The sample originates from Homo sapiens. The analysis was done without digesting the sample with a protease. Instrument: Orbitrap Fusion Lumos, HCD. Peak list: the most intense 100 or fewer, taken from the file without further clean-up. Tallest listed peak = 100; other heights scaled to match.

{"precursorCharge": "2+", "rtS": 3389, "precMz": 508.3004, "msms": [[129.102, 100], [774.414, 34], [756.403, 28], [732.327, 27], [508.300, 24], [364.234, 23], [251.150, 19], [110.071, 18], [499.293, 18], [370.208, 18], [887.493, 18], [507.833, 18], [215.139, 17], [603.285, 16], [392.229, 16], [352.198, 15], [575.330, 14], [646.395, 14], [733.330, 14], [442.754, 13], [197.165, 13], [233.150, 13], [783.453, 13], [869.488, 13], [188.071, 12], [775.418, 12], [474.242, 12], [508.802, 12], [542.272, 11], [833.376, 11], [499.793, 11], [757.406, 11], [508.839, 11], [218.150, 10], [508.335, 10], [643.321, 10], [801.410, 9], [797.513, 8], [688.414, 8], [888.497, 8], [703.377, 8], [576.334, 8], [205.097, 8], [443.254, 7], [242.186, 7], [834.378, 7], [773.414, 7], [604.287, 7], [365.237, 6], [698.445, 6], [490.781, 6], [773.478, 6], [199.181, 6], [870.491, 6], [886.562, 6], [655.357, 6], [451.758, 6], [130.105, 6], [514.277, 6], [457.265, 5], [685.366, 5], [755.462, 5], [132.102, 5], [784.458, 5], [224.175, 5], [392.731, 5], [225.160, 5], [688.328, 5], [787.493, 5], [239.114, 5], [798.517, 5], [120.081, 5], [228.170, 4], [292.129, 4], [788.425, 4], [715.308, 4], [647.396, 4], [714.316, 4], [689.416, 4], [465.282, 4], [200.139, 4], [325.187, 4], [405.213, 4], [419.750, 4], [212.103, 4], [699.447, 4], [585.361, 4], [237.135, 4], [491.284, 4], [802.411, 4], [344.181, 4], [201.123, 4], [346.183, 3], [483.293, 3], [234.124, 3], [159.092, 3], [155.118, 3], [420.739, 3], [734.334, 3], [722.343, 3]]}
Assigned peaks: 132.102 [y_1 +L]; 233.150 [y_2 +T]; 370.208 [y_3 +H]; 483.293 [y_4 +L]; 703.377 [y_6 +GY]; 774.414 [y_7 +A]; 887.493 [y_8 +L]; 242.186 [b_2 +KL]; 646.395 [b_6]; 783.453 [b_7 +H]; 392.229 [b_7++]; 442.754 [b_8++ +T]; 215.139 [y_2-H2O]; 352.198 [y_3-H2O]; 465.282 [y_4-H2O]; 685.366 [y_6-H2O]; 756.403 [y_7-H2O]; 869.488 [y_8-H2O]; 224.175 [b_2-H2O]; 225.160 [b_2-NH3]; 499.293 [parent-H2O++]; 508.300 [parent++]; 292.129 [int(AGY)]; 405.213 [int(LAGY)]; 110.071 [immonium H]; 392.731 [b_7++ isotope]; 443.254 [b_8++ isotope]; 499.793 [parent-H2O++ isotope]; 508.802 [parent++ isotope]; 647.396 [b_6 isotope]; 757.406 [y_7-H2O isotope]; 775.418 [y_7 isotope]; 784.458 [b_7 isotope]; 870.491 [y_8-H2O isotope]; 888.497 [y_8 isotope]
Top candidate: KLAGYLHTL
P(correct): 0.99
Modifications: none
Chemical formula: C48H78N12O12
Calculated monoisotopic mass: 1014.5862 Da
Mass error: +0.0 ppm
Matched intensity: 41%
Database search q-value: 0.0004
Protein: Phosphatidylcholine-sterol acyltransferase (LCAT, P04180)
Position in protein: 140-148
Taxon: Homo sapiens
Neutral mass: 1014.586 Da